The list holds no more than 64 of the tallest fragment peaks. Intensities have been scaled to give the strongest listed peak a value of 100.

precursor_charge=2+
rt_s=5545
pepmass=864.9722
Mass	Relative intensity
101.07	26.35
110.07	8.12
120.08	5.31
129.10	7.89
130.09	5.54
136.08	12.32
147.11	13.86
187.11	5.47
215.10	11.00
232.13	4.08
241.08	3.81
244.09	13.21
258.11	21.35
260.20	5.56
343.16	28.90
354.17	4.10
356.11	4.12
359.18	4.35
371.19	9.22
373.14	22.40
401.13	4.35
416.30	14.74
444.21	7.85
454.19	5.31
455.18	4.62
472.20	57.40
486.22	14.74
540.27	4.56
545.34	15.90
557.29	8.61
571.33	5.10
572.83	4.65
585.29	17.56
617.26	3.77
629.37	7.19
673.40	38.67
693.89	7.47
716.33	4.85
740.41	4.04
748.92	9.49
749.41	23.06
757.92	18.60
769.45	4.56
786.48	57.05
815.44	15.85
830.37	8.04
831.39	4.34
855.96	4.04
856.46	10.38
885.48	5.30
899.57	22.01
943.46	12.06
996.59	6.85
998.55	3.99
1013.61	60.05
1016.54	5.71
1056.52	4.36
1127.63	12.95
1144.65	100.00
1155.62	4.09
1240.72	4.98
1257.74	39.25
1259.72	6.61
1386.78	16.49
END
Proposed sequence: VDQEIMNIIQERLK [almost certain, 99%]
Modifications: none
Theoretical neutral mass: 1727.9240 Da
Precursor mass error: +3.4 ppm
Bond coverage: 13 of 13
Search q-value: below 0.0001
Organism: Mus musculus
Order not shown by the fragments: none
Annotated peaks:
101.07 → imm. Q
129.10 → y1-H2O
130.09 → y1-NH3
147.11 → y1
187.11 → a2
215.10 → b2
244.09 → int. DQ
258.11 → int. QE
260.20 → y2
343.16 → b3
359.18 → int. IMN
371.19 → int. QEI
373.14 → int. DQE
416.30 → y3
444.21 → a4
454.19 → b4-H2O
455.18 → b4-NH3
472.20 → b4
486.22 → int. DQEI
545.34 → y4
557.29 → a5
572.83 → y9++
585.29 → b5
629.37 → y10++
673.40 → y5
693.89 → y11++
716.33 → b6
748.92 → y12-H2O++
749.41 → y12-NH3++
757.92 → y12++
769.45 → y6-NH3
786.48 → y6
815.44 → y13++
830.37 → b7
855.96 → prec-H2O++
856.46 → prec-NH3++
899.57 → y7
943.46 → b8
996.59 → y8-NH3
1013.61 → y8
1127.63 → y9-NH3
1144.65 → y9
1240.72 → y10-NH3
1257.74 → y10
1386.78 → y11

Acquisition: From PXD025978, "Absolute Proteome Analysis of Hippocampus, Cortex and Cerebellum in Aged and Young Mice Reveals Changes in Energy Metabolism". Biological source: Mus musculus. Sample details: strain: C57BL/10J; extract: SDS lysate, MED FASP LysC and trypsin digest. Proteolysis was carried out with trypsin. Acquired on Q Exactive HF with HCD.